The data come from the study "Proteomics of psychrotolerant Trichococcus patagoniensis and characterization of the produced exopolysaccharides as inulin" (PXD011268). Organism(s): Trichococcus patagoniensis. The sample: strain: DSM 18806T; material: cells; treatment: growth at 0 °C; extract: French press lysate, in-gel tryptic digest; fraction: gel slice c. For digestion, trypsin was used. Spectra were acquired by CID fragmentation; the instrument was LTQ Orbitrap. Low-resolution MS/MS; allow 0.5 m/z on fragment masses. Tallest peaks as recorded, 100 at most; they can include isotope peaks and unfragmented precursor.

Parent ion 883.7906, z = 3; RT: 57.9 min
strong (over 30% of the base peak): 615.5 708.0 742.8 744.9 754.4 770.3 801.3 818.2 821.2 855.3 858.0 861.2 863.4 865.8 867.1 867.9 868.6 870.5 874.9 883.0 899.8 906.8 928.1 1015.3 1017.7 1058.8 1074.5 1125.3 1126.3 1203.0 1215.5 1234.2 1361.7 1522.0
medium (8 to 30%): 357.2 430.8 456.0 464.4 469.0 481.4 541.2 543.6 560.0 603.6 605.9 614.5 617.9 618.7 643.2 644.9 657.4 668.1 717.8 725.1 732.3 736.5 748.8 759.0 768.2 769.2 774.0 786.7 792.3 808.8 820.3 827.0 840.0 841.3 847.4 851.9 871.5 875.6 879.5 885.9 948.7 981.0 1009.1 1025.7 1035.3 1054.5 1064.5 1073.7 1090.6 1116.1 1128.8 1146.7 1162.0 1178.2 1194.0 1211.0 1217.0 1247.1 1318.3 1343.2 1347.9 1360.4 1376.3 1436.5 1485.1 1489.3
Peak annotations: 357.2 -> y3 | 717.8 -> b13^2 | 808.8 -> b15-18^2 | 861.2 -> b16^2 | 867.1 -> y16^2 | 928.1 -> y8 | 1015.3 -> y9 | 1017.7 -> b19^2 | 1064.5 -> b9 | 1074.5 -> y20^2 | 1215.5 -> y11
Matches:
  M(+15.99)NQIDDIAFLGLSSLSDVVEELPK (99%)
Mods: oxidation on M1; Elemental formula: C116H189N27O41S; Matched intensity: 16%; Cleavages seen: 8 of 23; Species: Trichococcus patagoniensis; Neutral mass: 2648.350 Da; Order not fixed by the main ion series: M1-I4, D5-A8, L10-S13, S14-L15, D17-V19, L22-K24